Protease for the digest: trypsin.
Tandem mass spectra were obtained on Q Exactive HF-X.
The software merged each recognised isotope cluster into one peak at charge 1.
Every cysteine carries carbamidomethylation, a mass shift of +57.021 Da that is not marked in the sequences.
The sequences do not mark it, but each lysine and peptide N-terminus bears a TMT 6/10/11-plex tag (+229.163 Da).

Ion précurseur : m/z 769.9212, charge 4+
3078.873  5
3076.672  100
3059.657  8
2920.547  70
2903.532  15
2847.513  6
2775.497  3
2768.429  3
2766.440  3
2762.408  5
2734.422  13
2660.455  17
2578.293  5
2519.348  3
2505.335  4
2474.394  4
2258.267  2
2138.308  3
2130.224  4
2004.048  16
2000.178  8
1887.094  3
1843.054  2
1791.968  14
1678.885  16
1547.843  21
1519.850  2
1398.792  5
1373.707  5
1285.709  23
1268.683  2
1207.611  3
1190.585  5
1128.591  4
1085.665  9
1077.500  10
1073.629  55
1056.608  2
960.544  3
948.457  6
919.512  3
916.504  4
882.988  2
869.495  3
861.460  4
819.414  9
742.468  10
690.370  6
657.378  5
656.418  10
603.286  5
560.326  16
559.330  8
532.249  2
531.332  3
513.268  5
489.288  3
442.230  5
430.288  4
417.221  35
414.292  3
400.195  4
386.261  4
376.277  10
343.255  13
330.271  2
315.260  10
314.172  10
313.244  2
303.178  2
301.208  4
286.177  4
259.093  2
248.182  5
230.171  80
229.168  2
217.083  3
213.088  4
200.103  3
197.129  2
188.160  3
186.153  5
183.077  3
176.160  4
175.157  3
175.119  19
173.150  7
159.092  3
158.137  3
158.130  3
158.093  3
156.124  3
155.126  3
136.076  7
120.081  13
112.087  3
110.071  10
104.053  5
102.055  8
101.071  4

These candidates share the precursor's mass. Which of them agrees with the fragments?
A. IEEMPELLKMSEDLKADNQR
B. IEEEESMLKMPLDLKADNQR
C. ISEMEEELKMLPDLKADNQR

Best fit: C
b and y ions with a match: 12 for A, 19 for B and 27 for C.

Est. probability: 99%
Assigned peaks: imm. Q = 101.071 | imm. E = 102.055 | imm. M = 104.053 | imm. R-NH3 = 112.087 | y1-NH3 = 158.093 | y1 = 175.119 | tag ion = 230.171 | y2 = 303.178 | a1 = 315.260 | b1 = 343.255 | y3-NH3 = 400.195 | y3 = 417.221 | b2 = 430.288 | a3 = 531.332 | y4 = 532.249 | b3 = 559.330 | y5 = 603.286 | b4 = 690.370 | b5 = 819.414 | int(PDLKAD) = 869.495 | b6 = 948.457 | y6 = 960.544 | y7-NH3 = 1056.608 | y7 = 1073.629 | b7 = 1077.500 | b8 = 1190.585 | y9-NH3 = 1268.683 | y9 = 1285.709 | y10 = 1398.792 | a9 = 1519.850 | b9 = 1547.843 | b10 = 1678.885 | b11 = 1791.968 | y12 = 1887.094 | y13 = 2000.178 | b13 = 2004.048 | y15 = 2258.267 | b15 = 2474.394 | b17 = 2660.455 | y19 = 2734.422 | precursor = 3076.672